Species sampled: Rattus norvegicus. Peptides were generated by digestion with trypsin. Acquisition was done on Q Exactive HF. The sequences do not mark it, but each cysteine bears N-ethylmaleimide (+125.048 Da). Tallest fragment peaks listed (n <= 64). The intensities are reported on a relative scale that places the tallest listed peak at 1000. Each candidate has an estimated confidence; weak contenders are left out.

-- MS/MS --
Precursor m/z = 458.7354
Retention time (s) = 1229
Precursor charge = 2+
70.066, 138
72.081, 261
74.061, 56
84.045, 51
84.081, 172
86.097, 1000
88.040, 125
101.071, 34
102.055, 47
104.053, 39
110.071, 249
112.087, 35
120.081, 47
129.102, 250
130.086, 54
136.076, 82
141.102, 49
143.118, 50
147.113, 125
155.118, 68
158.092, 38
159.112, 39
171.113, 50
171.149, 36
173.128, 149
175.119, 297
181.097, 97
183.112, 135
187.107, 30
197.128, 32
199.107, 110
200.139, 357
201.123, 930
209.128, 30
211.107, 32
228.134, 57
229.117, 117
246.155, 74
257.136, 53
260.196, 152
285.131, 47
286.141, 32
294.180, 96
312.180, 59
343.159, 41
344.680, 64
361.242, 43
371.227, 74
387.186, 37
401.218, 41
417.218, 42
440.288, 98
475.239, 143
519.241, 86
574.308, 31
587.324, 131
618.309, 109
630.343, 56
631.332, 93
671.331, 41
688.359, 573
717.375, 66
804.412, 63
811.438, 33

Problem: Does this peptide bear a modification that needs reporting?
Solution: No modification to report.

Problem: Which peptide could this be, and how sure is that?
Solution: DLGGVYHR
Assignment confidence: firm

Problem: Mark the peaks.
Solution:
72.08 → imm. V
86.10 → imm. L/I
88.04 → a1
110.07 → imm. H
112.09 → imm. R-NH3
136.08 → imm. Y
143.12 → int LG-CO
158.09 → y1-NH3
171.11 → int LG
175.12 → y1
201.12 → a2
211.11 → b2-H2O
228.13 → int LGG
229.12 → b2
286.14 → b3
312.18 → y2
343.16 → b4
344.68 → y6++
401.22 → y7++
475.24 → y3
574.31 → y4
631.33 → y5
671.33 → y6-NH3
688.36 → y6

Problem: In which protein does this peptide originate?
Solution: Popeye domain-containing protein 1 (Popdc1, Q3BCU4), residues 123 to 130.

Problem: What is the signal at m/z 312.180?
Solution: You are looking at y2 at m/z 312.180, which corresponds to the last 2 residues (HR), charge 1+.

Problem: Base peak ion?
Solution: Ion: imm. L/I. m/z: 86.097. Corresponds to the immonium ion of leucine or isoleucine.

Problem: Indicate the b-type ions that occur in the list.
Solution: b2, b3 and b4.